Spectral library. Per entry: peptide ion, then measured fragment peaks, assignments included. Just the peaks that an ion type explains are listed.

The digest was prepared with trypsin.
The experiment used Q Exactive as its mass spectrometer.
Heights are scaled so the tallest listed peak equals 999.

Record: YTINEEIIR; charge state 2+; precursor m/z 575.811
102.056, 30 = imm(E)
136.076, 999 = imm(Y)
158.093, 37 = y1-17
175.120, 300 = y1
187.144, 197 = internal-TI-28
197.129, 41 = internal-TI-18
215.140, 40 = internal-TI
216.098, 24 = internal-NE-28
228.135, 54 = internal-IN
237.124, 415 = a2
244.093, 127 = internal-NE
247.108, 176 = b2-18
259.093, 38 = internal-EE
265.119, 140 = b2
271.178, 105 = y2-17
288.203, 90 = y2
357.179, 45 = internal-INE
373.137, 143 = internal-NEE
401.288, 130 = y3
458.226, 26 = internal-TINE
486.222, 107 = internal-INEE
530.331, 213 = y4
641.362, 35 = y5-18
659.373, 228 = y5
756.392, 169 = y6-17
773.417, 854 = y6
886.500, 697 = y7
987.550, 266 = y8
Chance of being right: 99%